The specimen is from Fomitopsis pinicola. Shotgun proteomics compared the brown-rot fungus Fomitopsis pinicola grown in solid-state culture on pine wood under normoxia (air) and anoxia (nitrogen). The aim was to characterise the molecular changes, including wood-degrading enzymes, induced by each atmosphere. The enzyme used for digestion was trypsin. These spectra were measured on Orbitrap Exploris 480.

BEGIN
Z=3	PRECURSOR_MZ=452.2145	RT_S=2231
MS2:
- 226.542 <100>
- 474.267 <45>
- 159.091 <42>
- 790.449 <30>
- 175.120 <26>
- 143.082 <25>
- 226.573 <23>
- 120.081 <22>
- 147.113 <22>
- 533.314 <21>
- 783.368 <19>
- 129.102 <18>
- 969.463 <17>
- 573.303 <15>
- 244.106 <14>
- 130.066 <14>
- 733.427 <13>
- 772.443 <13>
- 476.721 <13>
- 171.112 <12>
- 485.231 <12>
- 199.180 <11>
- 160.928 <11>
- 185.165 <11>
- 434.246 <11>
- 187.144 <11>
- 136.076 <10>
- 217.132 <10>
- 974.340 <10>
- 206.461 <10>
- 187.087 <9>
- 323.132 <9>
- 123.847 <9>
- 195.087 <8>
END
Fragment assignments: {"y(1) +R": 175.120, "y(4) +PTT": 474.267, "y(7) +GHD": 783.368, "y(8) +W": 969.463, "y(8)++": 485.231, "b(2) +AA": 143.082, "y(8)-NH3++": 476.721, "W immonium": 159.091}
Best match: AAGWWGHDPTTR, highly likely
Mods: none; Chemical formula: C61H83N19O17; Monoisotopic mass: 1353.6214 Da; Precursor error: +0.2 ppm; Intensity explained: 31%; Backbone bonds with an ion: 5 of 11; Measured neutral mass: 1353.622 Da; Order not shown by the fragments: G3-W4, G6-D8, P9-T11